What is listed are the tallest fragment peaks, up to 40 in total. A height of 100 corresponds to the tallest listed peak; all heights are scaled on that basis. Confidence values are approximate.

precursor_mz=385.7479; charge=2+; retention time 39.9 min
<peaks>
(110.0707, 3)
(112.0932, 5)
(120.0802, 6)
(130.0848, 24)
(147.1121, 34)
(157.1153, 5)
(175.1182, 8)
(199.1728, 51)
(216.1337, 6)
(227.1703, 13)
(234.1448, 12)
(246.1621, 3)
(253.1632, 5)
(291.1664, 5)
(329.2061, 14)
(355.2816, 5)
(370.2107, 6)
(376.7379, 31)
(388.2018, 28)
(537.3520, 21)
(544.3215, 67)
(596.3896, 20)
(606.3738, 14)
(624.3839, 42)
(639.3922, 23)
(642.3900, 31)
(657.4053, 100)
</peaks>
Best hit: LLRPGSK (0.98)
PTMs: none
Formula: C34H63N11O9
Calculated mass: 769.4810 Da
Precursor error: +0.3 ppm
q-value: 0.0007
Protein match: Inhibitor_I29 domain-containing protein (HPBE_LOCUS856, A0A183F3W3)
Residues: 56-62
Specificity: one end was not made by the enzyme
Ions assigned:
y6: 657.4053
y5: 544.3215
b6: 624.3839
y1: 147.1121
y1-NH3: 130.0848
y6-H2O: 639.3922
b5: 537.3520
a6: 596.3896
y6++: 329.2061
b6-H2O: 606.3738
y2: 234.1448
y4-H2O: 370.2107
y2-H2O: 216.1337
a3: 355.2816
y3: 291.1664

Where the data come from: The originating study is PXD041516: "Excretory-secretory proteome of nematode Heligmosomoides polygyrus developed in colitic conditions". Species sampled: Heligmosomoides polygyrus bakeri. Experimental condition: material: excretory-secretory products; time: L4 stage (6 days post infection). Protease: trypsin. Instrument: LTQ Orbitrap Elite.